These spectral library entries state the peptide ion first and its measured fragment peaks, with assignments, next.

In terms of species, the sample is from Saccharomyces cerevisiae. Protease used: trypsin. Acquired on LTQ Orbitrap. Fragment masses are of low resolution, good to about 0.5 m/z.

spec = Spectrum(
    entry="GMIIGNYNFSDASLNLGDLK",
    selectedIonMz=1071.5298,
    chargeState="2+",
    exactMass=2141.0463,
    peak_list=[(432.3, 31, "y4"), (545.5, 20, "y5"), (569.3, 14, "b6-NH3"), (576.5, 14), (619.2, 16), (651.3, 13), (659.4, 66, "y6"), (704.1, 13), (732.3, 22, "b7-NH3"), (749.4, 22, "b7"), (772.5, 48, "y7"), (827.7, 21), (834.5, 14), (846.5, 14), (859.4, 60, "y8"), (860.3, 17, "y8 isotope"), (921.1, 85, "y17^2"), (929.6, 16), (930.6, 40, "y9"), (955.4, 16), (956.6, 23), (957.6, 13), (961.5, 18), (976.3, 21), (977.3, 22, "y18^2"), (992.4, 14, "b9-H2O"), (993.3, 42, "b9-NH3"), (1005.0, 26), (1010.3, 38, "b9"), (1019.0, 74), (1042.3, 16), (1043.4, 15), (1045.5, 55, "y10"), (1049.8, 19), (1051.9, 20), (1053.4, 79), (1054.2, 81), (1062.3, 27, "parent-H2O^2"), (1132.6, 100, "y11"), (1133.8, 18, "y11 isotope"), (1185.6, 16), (1212.4, 32, "b11"), (1266.6, 15, "b12-NH3"), (1279.5, 82, "y12"), (1283.5, 22, "b12"), (1326.7, 13), (1376.7, 12), (1393.7, 90, "y13"), (1394.7, 13, "y13 isotope"), (1408.4, 12), (1409.5, 13), (1465.8, 25), (1483.2, 33), (1483.9, 15), (1556.5, 46, "y14"), (1596.9, 12), (1670.9, 38, "y15"), (1693.0, 24), (1693.8, 13), (1710.7, 36, "b16"), (1727.6, 95, "y16"), (1752.3, 13), (1865.8, 14, "b18-NH3"), (1882.8, 22, "b18")]
)
Probability correct: 99%